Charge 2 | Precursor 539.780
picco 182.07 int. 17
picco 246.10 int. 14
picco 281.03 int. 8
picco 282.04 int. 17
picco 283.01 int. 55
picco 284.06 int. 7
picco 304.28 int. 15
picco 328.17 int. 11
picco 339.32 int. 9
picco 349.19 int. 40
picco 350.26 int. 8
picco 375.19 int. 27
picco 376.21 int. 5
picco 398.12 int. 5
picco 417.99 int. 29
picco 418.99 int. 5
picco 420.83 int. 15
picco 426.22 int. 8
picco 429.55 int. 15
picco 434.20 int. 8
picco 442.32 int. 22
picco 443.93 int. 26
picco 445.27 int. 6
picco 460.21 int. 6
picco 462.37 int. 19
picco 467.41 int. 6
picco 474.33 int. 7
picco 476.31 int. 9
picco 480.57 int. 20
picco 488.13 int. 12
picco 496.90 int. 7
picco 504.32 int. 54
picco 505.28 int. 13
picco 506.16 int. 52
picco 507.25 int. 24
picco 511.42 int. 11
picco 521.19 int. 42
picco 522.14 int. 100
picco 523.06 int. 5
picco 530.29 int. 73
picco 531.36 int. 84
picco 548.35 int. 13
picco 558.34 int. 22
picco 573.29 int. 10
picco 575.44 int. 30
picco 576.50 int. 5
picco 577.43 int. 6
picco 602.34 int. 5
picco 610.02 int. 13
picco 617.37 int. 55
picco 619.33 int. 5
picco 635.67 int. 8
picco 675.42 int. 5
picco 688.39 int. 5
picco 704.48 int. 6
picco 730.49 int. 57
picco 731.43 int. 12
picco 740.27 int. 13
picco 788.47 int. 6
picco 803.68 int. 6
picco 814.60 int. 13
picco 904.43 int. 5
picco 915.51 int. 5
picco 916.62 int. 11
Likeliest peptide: YGQLLEEAR
Estimated confidence: 99%
PTMs: none
Formula: C47H75N13O16
Share of listed intensity explained: 37%
Cleavages seen: 7 of 8
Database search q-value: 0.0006
Source protein: Probable glycolate oxidase iron-sulfur subunit (glcF, P94534)
Fragment ions: 246.10 (y2) | 375.19 (y3) | 504.32 (y4) | 617.37 (y5) | 730.49 (y6) | 915.51 (y8) | 349.19 (b3) | 462.37 (b4) | 575.44 (b5) | 704.48 (b6) | 904.43 (b8) | 445.27 (b4-17) | 558.34 (b5-17) | 530.29 (precursor-18(2+)) | 350.26 (b3 M+1) | 376.21 (y3 M+1) | 505.28 (y4 M+1) | 576.50 (b5 M+1) | 731.43 (y6 M+1)

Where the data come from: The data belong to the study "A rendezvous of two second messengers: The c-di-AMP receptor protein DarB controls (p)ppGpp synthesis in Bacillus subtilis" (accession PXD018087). The origin of the sample is Bacillus subtilis subsp. subtilis str. 168. Sample conditions: strain: 168; material: affinity pull-down eluate; extract: SDS-PAGE gel band, in-gel trypsin digest. Digestion was done with trypsin. Fragmentation mode: CID. Fragment tolerance: 0.5 m/z.